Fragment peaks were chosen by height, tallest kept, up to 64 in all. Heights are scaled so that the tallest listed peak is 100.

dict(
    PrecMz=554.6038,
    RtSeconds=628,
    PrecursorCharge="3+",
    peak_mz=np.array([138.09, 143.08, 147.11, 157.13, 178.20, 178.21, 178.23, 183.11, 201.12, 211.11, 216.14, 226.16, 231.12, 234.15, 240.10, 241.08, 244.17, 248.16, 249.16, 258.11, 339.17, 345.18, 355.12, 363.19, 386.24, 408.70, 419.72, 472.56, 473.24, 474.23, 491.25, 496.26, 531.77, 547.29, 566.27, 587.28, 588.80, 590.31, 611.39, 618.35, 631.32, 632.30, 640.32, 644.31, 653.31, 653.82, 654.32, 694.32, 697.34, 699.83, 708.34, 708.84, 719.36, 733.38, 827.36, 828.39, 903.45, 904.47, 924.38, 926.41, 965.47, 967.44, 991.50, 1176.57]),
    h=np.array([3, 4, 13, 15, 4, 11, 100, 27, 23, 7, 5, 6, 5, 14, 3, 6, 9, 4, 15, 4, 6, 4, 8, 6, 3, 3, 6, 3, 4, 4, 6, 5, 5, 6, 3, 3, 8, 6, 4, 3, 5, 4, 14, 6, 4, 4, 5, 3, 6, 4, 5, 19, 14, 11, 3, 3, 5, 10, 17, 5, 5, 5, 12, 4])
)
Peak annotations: 147.11 (y1 +K) | 234.15 (y2 +S) | 363.19 (y3 +E) | 491.25 (y4 +Q) | 590.31 (y5 +V) | 719.36 (y6 +E) | 904.47 (y8 +GK) | 991.50 (y9 +S) | 496.26 (y9++) | 531.77 (y10++ +A) | 1176.57 (y11 +N) | 588.80 (y11++) | 653.31 (y12++ +E) | 216.14 (y2-H2O) | 345.18 (y3-H2O) | 473.24 (y4-H2O) | 474.23 (y4-NH3) | 644.31 (y12-H2O++) | 708.34 (y13-H2O++) | 708.84 (y13-NH3++) | 211.11 (b2-H2O) | 339.17 (b3-H2O) | 926.41 (b9-NH3) | 201.12 (a2)
Proposed peptide: EVQENASGKEVQESK
Confidence in the match: 0.98
Mods: none; Formula: C67H112N20O29; Theoretical neutral mass: 1660.7904 Da; Precursor error: -0.5 ppm; Share of listed intensity explained: 35%; Backbone bonds with an ion: 11 of 14; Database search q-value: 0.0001; Observed mass: 1660.790 Da; Stretches of unproven order: E1-Q3, G8-K9

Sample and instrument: Species: Arabidopsis thaliana. The sample: strain: Col-0; method: IP-MS, 140 min gradient, Orbitrap. enzyme=trypsin. Ion dissociation was performed by HCD.